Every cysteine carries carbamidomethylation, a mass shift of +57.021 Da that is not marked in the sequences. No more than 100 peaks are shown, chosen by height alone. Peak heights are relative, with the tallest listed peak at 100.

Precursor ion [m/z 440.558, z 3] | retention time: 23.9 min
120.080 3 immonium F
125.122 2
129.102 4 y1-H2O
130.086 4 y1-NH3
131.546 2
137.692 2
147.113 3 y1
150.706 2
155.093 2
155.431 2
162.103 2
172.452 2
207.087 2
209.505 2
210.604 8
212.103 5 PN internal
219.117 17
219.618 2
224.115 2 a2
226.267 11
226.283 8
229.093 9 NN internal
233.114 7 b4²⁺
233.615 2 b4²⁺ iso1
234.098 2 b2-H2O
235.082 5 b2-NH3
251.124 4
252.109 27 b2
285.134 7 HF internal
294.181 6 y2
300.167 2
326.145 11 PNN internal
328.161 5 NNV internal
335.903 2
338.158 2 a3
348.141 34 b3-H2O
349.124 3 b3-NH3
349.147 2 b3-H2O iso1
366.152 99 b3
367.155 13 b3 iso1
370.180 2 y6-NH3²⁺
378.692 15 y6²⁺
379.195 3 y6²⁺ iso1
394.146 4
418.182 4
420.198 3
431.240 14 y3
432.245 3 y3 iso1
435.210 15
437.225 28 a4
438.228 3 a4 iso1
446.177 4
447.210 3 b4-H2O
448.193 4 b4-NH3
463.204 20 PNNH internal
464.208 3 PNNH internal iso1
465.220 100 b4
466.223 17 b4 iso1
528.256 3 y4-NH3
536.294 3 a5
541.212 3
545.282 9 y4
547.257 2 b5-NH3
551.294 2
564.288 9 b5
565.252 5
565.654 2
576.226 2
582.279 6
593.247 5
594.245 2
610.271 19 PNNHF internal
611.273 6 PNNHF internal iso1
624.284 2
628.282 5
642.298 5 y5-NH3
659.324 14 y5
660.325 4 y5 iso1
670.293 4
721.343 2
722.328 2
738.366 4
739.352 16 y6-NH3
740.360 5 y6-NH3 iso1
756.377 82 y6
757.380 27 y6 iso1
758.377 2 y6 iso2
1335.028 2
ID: HNNVVPNNHFK
Match probability: 99%
PTMs: none | Calculated monoisotopic mass: 1318.6531 Da | Explained intensity: 82% | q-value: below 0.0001 | From protein: 60S ribosomal protein L13 (CHLRE_14g630100v5, A8IUV7) | Protein positions: 4-14 | Precursor neutral mass: 1318.652 Da | Order not fixed by the main ion series: H1-N2

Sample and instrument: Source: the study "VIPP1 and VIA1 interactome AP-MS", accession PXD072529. Organisms in this study: Synechocystis sp. PCC 6803 and Chlamydomonas reinhardtii. Conditions of this sample: extract: co-immunoprecipitation eluate, in-gel trypsin digest. The digestion used trypsin. Fragmentation was done with HCD.